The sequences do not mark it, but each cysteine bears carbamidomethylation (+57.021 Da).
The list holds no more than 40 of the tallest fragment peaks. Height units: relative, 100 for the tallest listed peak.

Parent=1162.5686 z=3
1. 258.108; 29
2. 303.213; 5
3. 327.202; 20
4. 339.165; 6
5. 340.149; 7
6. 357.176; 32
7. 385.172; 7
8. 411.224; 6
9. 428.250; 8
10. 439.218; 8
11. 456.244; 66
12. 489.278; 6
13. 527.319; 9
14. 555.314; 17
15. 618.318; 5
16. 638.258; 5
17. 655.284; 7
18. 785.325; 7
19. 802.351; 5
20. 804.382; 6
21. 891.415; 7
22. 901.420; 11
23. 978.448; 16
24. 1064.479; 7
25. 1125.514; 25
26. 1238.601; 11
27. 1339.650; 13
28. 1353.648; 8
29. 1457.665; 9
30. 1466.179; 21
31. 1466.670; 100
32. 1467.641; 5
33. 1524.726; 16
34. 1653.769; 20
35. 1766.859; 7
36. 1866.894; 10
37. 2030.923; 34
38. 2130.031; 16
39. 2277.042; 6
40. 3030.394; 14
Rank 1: VVQEVPEGWNAFVYTLEGQTIFSSGEEGEKR
How sure: secure
Not ruled out: none close
Mods: none; Formula: C156H233N39O52; Monoisotopic mass: 3484.6787 Da; Precursor error: +1.5 ppm; Source protein: Pirin (SMACR_08247, A0A8S8ZRB2); Location: 282-312; Organism: Sordaria macrospora
Peak identities:
1. 258.108; 29 [int. QE]
2. 303.213; 5 [y2]
3. 327.202; 20 [b3]
4. 339.165; 6 [int. VQE-H2O]
5. 340.149; 7 [unknown]
6. 357.176; 32 [int. VQE]
7. 385.172; 7 [unknown]
8. 411.224; 6 [unknown]
9. 428.250; 8 [a4]
10. 439.218; 8 [b4-NH3]
11. 456.244; 66 [b4]
12. 489.278; 6 [y4]
13. 527.319; 9 [a5]
14. 555.314; 17 [b5]
15. 618.318; 5 [y5]
16. 638.258; 5 [unknown]
17. 655.284; 7 [int. PEGWNA]
18. 785.325; 7 [unknown]
19. 802.351; 5 [unknown]
20. 804.382; 6 [y7]
21. 891.415; 7 [y8]
22. 901.420; 11 [unknown]
23. 978.448; 16 [y9]
24. 1064.479; 7 [unknown]
25. 1125.514; 25 [y10]
26. 1238.601; 11 [y11]
27. 1339.650; 13 [y12]
28. 1353.648; 8 [unknown]
29. 1457.665; 9 [y26-NH3++]
30. 1466.179; 21 [y26++]
31. 1466.670; 100 [unknown]
32. 1467.641; 5 [unknown]
33. 1524.726; 16 [y14]
34. 1653.769; 20 [y15]
35. 1766.859; 7 [y16]
36. 1866.894; 10 [unknown]
37. 2030.923; 34 [unknown]
38. 2130.031; 16 [y19]
39. 2277.042; 6 [unknown]
40. 3030.394; 14 [unknown]

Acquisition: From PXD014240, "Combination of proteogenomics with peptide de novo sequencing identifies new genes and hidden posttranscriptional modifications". The sample comes from Sordaria macrospora. The digestion used trypsin.